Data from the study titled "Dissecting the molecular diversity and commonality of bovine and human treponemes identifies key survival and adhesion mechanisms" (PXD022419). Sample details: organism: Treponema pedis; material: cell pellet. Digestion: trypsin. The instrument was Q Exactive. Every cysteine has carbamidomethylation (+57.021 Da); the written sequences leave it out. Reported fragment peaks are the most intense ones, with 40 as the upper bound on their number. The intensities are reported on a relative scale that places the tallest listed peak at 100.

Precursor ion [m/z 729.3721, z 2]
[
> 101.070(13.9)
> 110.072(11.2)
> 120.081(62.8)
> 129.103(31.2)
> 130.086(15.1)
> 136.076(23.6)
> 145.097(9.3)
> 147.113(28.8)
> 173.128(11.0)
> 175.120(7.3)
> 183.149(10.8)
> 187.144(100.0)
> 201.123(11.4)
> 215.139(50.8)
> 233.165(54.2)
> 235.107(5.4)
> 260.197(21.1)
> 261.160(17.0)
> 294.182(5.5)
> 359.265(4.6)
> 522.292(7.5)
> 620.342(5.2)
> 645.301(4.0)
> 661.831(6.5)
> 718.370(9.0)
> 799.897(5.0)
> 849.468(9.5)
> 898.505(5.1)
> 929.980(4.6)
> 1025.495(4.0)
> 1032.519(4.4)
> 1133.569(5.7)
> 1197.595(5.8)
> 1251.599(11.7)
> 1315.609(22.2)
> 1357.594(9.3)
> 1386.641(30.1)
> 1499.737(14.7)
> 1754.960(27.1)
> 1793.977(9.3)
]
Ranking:
  LFTADQM[Oxidation]IDLFK (confidence 90%)
Elemental formula: C67H104N14O20S; Precursor mass error: +1.7 ppm; Matched intensity: 35%; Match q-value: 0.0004; Order taken from the database: L1-F2, T3-A4, D5-I8, D9-L10
Interpreted peaks:
147.11 → y1
294.18 → y2
522.29 → y4
1025.50 → y8
261.16 → b2
129.10 → y1-H2O
130.09 → y1-NH3
233.17 → a2
101.07 → immonium Q
120.08 → immonium F